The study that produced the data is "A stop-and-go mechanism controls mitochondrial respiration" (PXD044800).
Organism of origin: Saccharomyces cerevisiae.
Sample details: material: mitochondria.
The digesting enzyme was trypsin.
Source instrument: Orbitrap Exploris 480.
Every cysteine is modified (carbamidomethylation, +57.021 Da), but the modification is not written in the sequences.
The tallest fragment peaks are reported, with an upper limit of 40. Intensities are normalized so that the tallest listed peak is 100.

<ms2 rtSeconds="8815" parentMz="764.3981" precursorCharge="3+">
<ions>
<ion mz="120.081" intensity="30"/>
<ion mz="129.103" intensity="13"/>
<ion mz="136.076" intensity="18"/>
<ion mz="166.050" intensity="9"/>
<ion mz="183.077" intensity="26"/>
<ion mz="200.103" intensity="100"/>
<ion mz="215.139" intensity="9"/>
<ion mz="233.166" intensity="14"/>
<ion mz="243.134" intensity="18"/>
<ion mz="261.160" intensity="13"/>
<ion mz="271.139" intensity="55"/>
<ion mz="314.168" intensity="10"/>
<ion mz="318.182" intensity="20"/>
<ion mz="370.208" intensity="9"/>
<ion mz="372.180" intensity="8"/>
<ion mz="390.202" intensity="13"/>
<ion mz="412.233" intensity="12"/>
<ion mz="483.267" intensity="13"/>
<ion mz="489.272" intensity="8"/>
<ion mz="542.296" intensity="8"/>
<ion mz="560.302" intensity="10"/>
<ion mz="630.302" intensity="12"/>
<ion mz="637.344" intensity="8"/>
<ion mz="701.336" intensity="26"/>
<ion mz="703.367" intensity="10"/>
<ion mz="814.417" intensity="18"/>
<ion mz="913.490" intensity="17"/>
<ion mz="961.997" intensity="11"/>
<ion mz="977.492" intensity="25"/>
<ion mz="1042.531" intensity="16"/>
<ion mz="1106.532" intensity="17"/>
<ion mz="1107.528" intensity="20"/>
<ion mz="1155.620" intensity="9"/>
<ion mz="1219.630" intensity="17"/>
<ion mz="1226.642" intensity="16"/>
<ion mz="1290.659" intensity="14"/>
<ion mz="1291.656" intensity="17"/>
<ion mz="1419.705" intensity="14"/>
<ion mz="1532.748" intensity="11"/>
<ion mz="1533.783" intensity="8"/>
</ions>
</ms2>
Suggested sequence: AQAVFIELEALEYLAM(ox)AHQK (confidence 99%)
Modifications: oxidation on M16
Chemical formula: C104H163N25O31S
Monoisotopic mass: 2290.1668 Da
Error: +2.5 ppm
Bond coverage: 14 of 19
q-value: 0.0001
Residues whose order the peaks leave open: A1-Q2, F5-E7, H18-K20
Peak assignments: 412.233 y3, 483.267 y4, 630.302 y5, 701.336 y6, 814.417 y7, 977.492 y8, 1106.532 y9, 1219.630 y10, 1290.659 y11, 1419.705 y12, 1532.748 y13, 200.103 b2, 271.139 b3, 370.208 b4, 129.103 y1-H2O, 637.344 y6-CH4SO, 913.490 y8-CH4SO, 1042.531 y9-CH4SO, 1155.620 y10-CH4SO, 183.077 b2-NH3, 215.139 internal IE-CO, 233.166 internal FI-CO, 243.134 internal IE, 261.160 internal FI, 318.182 internal AVF, 372.180 internal ELE, 390.202 internal FIE, 489.272 internal VFIE, 120.081 imm(F), 136.076 imm(Y), 1107.528 y9 isotope, 1291.656 y11 isotope